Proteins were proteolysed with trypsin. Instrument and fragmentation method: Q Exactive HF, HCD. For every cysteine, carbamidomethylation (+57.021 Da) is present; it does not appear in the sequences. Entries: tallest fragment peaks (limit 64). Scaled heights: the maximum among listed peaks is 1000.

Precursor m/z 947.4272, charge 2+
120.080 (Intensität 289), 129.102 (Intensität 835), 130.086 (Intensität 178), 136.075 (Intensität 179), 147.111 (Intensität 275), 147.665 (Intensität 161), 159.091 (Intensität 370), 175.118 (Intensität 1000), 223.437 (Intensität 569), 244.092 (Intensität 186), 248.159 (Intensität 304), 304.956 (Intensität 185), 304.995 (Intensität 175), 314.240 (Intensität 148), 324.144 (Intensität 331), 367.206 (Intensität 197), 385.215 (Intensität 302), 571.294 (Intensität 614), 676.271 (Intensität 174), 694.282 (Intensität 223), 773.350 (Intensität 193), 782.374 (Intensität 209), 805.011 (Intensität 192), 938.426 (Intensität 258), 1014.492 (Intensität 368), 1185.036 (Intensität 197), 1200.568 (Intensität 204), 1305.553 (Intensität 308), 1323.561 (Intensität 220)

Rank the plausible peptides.
1. ENSPEHWLQSDWHTK | 99%

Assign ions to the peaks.
y1 147.11, y2 248.16, y3 385.22, y4 571.29, y6 773.35, y8 1014.49, y9 1200.57, y12^2 782.37, b2 244.09, b6 694.28, b11 1323.56, y1-H2O 129.10, y1-NH3 130.09, y3-H2O 367.21, b6-H2O 676.27, b11-H2O 1305.55, precursor-H2O^2 938.43, int(HW) 324.14, W immonium 159.09